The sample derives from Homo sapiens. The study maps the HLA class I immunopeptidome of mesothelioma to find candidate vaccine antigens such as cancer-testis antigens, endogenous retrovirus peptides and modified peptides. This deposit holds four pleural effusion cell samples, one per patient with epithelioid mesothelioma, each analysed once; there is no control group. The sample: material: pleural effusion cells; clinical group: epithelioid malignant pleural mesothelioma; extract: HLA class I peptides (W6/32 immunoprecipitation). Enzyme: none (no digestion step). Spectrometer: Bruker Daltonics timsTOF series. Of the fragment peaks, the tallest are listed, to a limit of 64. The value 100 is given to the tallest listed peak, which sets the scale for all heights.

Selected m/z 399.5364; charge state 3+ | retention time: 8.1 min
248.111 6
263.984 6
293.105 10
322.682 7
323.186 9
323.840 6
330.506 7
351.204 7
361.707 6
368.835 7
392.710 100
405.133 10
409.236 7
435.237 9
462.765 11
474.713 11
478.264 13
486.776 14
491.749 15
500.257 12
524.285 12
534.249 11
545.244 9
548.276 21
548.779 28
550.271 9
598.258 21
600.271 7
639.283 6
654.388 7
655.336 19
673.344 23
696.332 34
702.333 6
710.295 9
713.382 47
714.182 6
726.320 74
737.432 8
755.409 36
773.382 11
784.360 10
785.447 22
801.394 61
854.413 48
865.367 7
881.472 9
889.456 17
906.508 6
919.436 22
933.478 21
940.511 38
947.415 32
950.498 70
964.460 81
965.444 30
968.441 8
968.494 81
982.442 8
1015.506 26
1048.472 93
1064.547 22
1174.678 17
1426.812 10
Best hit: TIQKQRMEY
P(correct): 99%
Modifications: none | Molecular formula: C51H85N15O16S | Mass error: -12.2 ppm | Bond coverage: 6 of 8 | Neutral mass: 1195.587 Da | Residues whose order the peaks leave open: R6-E8
Marked peaks: 293.105 [y2-H2O], 435.237 [b7-NH3²⁺], 491.749 [y7²⁺], 545.244 [internal QRME], 548.276 [y8²⁺], 548.779 [y8²⁺ isotope], 598.258 [y4], 726.320 [y5], 737.432 [b6-H2O], 854.413 [y6], 964.460 [y7-H2O], 965.444 [y7-NH3], 982.442 [y7], 1015.506 [b8]